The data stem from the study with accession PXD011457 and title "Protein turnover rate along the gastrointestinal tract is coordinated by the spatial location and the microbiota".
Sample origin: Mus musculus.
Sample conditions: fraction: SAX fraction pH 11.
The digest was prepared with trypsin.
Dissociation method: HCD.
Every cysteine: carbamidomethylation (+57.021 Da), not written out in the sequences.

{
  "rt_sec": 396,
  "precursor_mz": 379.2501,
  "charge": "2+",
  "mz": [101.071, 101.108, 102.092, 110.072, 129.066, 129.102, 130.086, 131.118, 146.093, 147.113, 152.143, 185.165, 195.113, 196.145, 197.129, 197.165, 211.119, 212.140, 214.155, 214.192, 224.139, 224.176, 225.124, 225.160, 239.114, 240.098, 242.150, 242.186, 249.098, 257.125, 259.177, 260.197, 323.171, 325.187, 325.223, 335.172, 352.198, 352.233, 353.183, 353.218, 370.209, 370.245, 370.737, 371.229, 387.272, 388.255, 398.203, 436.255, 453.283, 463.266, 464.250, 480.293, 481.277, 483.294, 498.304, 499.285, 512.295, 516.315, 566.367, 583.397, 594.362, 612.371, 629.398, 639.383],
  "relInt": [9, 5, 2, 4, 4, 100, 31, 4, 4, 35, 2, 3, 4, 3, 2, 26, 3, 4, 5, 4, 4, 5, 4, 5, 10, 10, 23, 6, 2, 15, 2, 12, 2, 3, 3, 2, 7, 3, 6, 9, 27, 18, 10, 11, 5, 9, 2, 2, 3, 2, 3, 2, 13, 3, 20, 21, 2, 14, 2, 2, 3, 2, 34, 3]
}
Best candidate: KIALNAK (0.35); alternatively KLIGAQK (0.25); alternatively other (0.40)
More than one sequence is compatible with the scan.
Interpreted peaks (best match): 101.108 -> a1; 129.102 -> y1-H2O; 130.086 -> y1-NH3; 147.113 -> y1; 214.192 -> a2; 224.176 -> b2-H2O; 225.160 -> b2-NH3; 242.186 -> b2; 370.209 -> internal ALNA; 370.245 -> prec-H2O(2+); 370.737 -> prec-NH3(2+); 499.285 -> y5-NH3; 516.315 -> y5; 594.362 -> b6-NH3; 612.371 -> y6-NH3; 629.398 -> y6